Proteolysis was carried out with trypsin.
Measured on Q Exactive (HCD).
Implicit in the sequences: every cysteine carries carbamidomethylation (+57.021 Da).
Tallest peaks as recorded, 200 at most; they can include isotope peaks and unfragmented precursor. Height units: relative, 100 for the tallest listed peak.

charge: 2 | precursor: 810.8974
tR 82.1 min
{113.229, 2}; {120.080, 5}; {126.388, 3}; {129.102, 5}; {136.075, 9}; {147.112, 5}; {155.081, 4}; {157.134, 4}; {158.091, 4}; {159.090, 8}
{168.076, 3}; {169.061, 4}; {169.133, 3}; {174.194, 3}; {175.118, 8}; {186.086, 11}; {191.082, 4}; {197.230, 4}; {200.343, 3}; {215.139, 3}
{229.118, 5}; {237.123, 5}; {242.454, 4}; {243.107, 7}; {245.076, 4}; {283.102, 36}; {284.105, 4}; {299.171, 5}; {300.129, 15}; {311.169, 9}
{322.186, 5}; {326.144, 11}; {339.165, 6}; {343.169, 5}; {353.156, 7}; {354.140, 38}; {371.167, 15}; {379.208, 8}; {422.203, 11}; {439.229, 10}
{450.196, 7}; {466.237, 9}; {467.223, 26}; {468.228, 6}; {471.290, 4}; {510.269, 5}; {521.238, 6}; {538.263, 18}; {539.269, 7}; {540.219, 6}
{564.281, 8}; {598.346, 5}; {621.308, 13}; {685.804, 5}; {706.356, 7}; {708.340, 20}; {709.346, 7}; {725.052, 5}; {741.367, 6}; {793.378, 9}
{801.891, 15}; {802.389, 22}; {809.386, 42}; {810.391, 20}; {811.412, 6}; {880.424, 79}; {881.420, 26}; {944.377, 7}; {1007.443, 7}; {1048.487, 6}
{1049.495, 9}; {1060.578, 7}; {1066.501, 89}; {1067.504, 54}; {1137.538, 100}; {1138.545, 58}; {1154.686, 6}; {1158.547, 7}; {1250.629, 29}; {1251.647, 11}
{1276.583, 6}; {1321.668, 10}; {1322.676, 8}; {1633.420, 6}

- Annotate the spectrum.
  120.080 immonium F, 158.091 a2, 159.090 immonium W, 168.076 b2-H2O, 169.061 b2-NH3, 175.118 y1, 186.086 b2, 243.107 int(GNA), 283.102 b3-NH3, 284.105 b3-NH3 isotope, 299.171 int(NAL), 300.129 b3, 322.186 y2, 343.169 a4, 353.156 b4-H2O, 354.140 b4-NH3, 371.167 b4, 379.208 y3, 466.237 b5-H2O, 467.223 b5-NH3, 468.228 b5-NH3 isotope, 538.263 b6-NH3, 539.269 b6-NH3 isotope, 564.281 y5, 621.308 y6, 708.340 y7, 709.346 y7 isotope, 741.367 b7, 801.891 parent-H2O²⁺, 802.389 parent-NH3²⁺, 880.424 y9, 881.420 y9 isotope, 1048.487 y10-H2O, 1066.501 y10, 1067.504 y10 isotope, 1137.538 y11, 1138.545 y11 isotope, 1250.629 y12, 1321.668 y13, 1322.676 y13 isotope

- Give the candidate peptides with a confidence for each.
  #1 QGNALAWATSGGQGFR	99%

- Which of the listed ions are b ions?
  b2, b3, b4 and b7.

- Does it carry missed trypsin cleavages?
  Missed cleavages: none.